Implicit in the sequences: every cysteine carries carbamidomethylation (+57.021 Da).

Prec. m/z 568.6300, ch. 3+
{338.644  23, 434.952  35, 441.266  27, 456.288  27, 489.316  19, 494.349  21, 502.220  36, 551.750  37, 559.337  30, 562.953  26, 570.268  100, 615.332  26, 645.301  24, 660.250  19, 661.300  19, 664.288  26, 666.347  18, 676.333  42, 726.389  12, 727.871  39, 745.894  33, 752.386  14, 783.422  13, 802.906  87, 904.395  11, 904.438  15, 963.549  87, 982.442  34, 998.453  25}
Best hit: VNGGFEHSGLFALIDK (confidence 90%)
Theoretical neutral mass: 1702.8679 Da; Precursor error: +0.2 ppm; Bonds covered: 6 of 15; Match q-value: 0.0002; Organism: Flavobacterium johnsoniae
What each peak is:
{338.644  23 ?, 434.952  35 ?, 441.266  27 ?, 456.288  27 ?, 489.316  19 ?, 494.349  21 ?, 502.220  36 ?, 551.750  37 ?, 559.337  30 y5, 562.953  26 p-NH3(3+), 570.268  100 ?, 615.332  26 y11(2+), 645.301  24 ?, 660.250  19 ?, 661.300  19 ?, 664.288  26 ?, 666.347  18 ?, 676.333  42 ?, 726.389  12 ?, 727.871  39 ?, 745.894  33 y14(2+), 752.386  14 ?, 783.422  13 ?, 802.906  87 y15(2+), 904.395  11 ?, 904.438  15 ?, 963.549  87 y9, 982.442  34 ?, 998.453  25 b10}

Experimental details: The sample under study is from Flavobacterium johnsoniae. Sample details: medium: CYE medium. For digestion, trypsin was used. Instrument: timsTOF Pro.